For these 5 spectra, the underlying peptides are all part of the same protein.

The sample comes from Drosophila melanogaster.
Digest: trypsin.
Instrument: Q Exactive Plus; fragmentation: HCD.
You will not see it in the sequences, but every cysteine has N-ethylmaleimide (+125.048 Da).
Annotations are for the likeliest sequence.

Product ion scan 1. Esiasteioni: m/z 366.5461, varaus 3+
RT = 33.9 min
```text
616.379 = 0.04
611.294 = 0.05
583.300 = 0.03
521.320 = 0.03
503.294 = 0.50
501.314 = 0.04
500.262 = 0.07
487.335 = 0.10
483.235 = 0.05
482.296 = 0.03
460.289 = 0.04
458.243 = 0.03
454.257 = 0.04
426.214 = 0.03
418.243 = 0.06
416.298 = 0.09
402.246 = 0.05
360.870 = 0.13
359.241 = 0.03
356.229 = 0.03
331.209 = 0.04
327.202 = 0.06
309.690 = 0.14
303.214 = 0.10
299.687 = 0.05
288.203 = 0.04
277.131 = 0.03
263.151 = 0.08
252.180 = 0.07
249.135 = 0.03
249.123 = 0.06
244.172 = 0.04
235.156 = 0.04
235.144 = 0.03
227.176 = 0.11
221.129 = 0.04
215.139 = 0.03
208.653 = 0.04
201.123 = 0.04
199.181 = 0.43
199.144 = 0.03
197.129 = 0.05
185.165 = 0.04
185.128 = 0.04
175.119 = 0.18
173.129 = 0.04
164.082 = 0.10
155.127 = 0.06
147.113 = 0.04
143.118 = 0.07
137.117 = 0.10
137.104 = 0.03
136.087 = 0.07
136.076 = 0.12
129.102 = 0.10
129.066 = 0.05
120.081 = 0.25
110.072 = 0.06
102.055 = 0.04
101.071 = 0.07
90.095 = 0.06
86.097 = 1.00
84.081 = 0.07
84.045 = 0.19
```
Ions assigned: immonium Q-NH3 = 84.045, immonium K-NH3 = 84.081, immonium L/I = 86.097, immonium Q = 101.071, immonium H = 110.072, immonium Y = 136.076, a1 = 136.087, b1 = 164.082, y1 = 175.119, internal-AL = 185.128, y3 2+ = 208.653, a2 = 235.156, y4 2+ = 244.172, b2 = 263.151, y5-NH3 2+ = 299.687, y2 = 303.214, prec-NH3 3+ = 360.870, y3 = 416.298, y7 2+ = 418.243, b3 = 426.214, b4 = 483.235, y4 = 487.335, a5 = 583.300, b5 = 611.294
Potential peptides:
1. (+26)-HVYGQALKR (85%)

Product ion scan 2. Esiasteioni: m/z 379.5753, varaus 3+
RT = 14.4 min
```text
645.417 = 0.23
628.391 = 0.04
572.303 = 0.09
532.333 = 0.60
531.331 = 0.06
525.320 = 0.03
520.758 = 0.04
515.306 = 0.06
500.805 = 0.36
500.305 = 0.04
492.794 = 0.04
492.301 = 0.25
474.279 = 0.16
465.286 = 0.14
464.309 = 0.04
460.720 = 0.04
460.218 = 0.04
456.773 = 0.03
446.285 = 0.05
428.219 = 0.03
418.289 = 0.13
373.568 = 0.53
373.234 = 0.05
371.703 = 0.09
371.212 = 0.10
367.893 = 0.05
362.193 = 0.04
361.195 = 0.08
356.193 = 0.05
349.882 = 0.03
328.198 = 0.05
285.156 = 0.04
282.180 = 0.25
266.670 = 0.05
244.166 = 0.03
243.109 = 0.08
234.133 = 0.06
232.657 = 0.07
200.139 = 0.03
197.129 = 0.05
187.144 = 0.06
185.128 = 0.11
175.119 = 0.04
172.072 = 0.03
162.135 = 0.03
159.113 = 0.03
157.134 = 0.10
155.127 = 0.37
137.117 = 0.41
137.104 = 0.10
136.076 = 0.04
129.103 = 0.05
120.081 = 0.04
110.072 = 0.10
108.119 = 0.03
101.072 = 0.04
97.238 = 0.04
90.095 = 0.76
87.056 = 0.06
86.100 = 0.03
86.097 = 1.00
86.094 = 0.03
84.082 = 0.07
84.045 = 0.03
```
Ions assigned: immonium L/I = 86.097, immonium N = 87.056, internal-GN = 172.072, y1 = 185.128, internal-AGN = 243.109, y4 2+ = 266.670, y2 = 282.180, internal-GNI = 285.156, internal-AGNI = 356.193, b4-NH3 = 362.193, prec-H2O 3+ = 373.568, y3 = 418.289, y8-NH3 2+ = 456.773, a5 = 464.309, y8 2+ = 465.286, b5 = 492.301, y9 2+ = 500.805, y4-NH3 = 515.306, y4 = 532.333, y5-NH3 = 628.391, y5 = 645.417
Potential peptides:
1. K(+8)AGNILNK(+8)PR(+10) (99%)

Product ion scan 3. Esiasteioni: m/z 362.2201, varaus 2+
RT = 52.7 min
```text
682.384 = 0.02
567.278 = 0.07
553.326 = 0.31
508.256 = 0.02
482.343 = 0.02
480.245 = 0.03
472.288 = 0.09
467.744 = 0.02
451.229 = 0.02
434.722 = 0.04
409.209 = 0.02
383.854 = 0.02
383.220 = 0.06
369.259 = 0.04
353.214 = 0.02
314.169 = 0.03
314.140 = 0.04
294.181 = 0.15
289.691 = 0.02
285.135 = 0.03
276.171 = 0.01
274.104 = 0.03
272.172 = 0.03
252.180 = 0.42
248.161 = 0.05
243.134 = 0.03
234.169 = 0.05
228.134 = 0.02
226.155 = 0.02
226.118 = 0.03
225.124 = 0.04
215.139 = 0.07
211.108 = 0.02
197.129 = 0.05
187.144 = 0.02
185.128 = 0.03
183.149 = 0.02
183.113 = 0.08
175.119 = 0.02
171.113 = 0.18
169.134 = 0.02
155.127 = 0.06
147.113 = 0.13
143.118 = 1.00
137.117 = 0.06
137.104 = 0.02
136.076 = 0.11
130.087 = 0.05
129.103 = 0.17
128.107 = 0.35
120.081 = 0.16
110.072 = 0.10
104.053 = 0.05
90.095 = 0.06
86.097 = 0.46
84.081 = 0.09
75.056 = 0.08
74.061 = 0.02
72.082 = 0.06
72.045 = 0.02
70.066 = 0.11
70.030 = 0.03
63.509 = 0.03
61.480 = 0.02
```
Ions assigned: immonium P = 70.066, immonium L/I = 86.097, immonium M = 104.053, y1-H2O = 137.117, a2 = 143.118, y1 = 155.127, b2 = 171.113, b3 = 228.134, y2-H2O = 234.169, y2 = 252.180, prec-H2O 2+ = 353.214, y3 = 383.220, y5 = 553.326
Potential peptides:
1. GIGLMPK(+8) (98%)

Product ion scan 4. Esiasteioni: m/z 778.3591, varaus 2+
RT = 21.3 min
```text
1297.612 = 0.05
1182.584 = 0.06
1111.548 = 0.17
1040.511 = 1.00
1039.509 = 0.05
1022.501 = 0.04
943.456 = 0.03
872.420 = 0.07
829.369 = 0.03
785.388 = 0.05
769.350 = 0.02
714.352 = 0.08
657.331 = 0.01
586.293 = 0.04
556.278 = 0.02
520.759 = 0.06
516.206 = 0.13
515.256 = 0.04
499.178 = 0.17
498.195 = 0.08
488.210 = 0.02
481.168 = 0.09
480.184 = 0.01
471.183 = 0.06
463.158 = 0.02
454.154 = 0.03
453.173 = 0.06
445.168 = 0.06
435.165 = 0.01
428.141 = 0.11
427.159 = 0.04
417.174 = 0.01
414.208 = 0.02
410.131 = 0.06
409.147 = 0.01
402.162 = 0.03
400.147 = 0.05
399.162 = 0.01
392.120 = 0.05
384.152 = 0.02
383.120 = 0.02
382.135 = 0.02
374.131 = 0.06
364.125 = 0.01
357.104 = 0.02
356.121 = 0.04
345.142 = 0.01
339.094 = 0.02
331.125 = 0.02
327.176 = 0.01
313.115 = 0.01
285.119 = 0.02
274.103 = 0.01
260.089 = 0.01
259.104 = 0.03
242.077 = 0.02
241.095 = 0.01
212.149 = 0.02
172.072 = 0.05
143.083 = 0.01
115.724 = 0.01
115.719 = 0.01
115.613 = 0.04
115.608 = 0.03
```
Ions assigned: internal-AA = 143.083, b2 = 172.072, y2 = 212.149, b3-H2O = 241.095, b3-NH3 = 242.077, b3 = 259.104, internal-GSD = 260.089, internal-SDA = 274.103, y3 = 327.176, internal-GSDA = 331.125, internal-SDAA = 345.142, b4-H2O = 356.121, b4-NH3 = 357.104, b4 = 374.131, y4 = 414.208, a5 = 417.174, b5-H2O = 427.159, b5-NH3 = 428.141, b5 = 445.168, a6 = 488.210, b6-H2O = 498.195, b6-NH3 = 499.178, y5 = 515.256, b6 = 516.206, y12 2+ = 520.759, y13 2+ = 556.278, y6 = 586.293, y7 = 657.331, y8 = 714.352, prec-H2O 2+ = 769.350, y9 = 785.388, y10 = 872.420, y11 = 943.456, y12-H2O = 1022.501, y12 = 1040.511, y13 = 1111.548, y14 = 1182.584, y15 = 1297.612
Potential peptides:
1. NGSDAAPASAGAATSDGK(+8) (99%)

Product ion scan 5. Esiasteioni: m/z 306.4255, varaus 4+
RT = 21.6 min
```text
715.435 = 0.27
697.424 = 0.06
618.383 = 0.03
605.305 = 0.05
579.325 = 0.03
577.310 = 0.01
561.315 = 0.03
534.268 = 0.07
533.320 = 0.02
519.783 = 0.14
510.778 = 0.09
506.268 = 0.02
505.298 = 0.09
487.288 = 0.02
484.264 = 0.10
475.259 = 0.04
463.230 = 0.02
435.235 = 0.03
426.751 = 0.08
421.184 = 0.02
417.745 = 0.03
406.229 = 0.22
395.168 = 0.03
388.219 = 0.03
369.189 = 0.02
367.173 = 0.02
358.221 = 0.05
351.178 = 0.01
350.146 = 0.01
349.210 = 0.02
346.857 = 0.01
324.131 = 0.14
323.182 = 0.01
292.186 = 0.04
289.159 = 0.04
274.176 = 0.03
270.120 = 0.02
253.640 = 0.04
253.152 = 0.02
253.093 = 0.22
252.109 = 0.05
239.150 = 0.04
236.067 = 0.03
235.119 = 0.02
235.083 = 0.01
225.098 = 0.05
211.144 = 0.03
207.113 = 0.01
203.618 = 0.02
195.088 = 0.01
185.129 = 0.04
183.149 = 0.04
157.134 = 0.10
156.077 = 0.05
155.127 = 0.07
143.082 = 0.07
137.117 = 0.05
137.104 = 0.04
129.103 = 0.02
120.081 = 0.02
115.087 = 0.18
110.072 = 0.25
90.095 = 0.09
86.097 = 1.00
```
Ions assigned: immonium L/I = 86.097, immonium H = 110.072, internal-AA-CO = 115.087, y1-H2O = 137.117, internal-AA = 143.082, y1 = 155.127, a2 = 157.134, internal-PL-CO = 183.149, b2 = 185.129, internal-GH = 195.088, y4 2+ = 203.618, internal-PL = 211.144, internal-DH-CO = 225.098, internal-HP = 235.119, y7 3+ = 239.150, internal-GGH = 252.109, internal-DH = 253.093, y5 2+ = 253.152, y2-H2O = 274.176, y2 = 292.186, y9 3+ = 323.182, internal-ADH = 324.131, y10 3+ = 346.857, y3 = 349.210, internal-DHP = 350.146, internal-VGGH = 351.178, y7 2+ = 358.221, y4-H2O = 388.219, internal-AADH = 395.168, y4 = 406.229, internal-ADHP = 421.184, y8 2+ = 426.751, internal-DHPL = 463.230, y9-H2O 2+ = 475.259, y9 2+ = 484.264, y5 = 505.298, y10-H2O 2+ = 510.778, y10 2+ = 519.783, internal-PLVGGH = 561.315, a6 = 577.310, b6 = 605.305, y6 = 618.383, y7 = 715.435
Potential peptides:
1. IAADHPLVGGHK(+8) (99%)

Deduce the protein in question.
Coronin (coro, A0A0B4KEJ7).

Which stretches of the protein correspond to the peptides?
HVYGQALKR (13-21), IAADHPLVGGHK (70-81), GIGLMPK (315-321), KAGNILNKPR (414-423), NGSDAAPASAGAATSDGK (498-515).

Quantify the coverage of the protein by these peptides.
Coverage by residue: 56 of 535 (10%).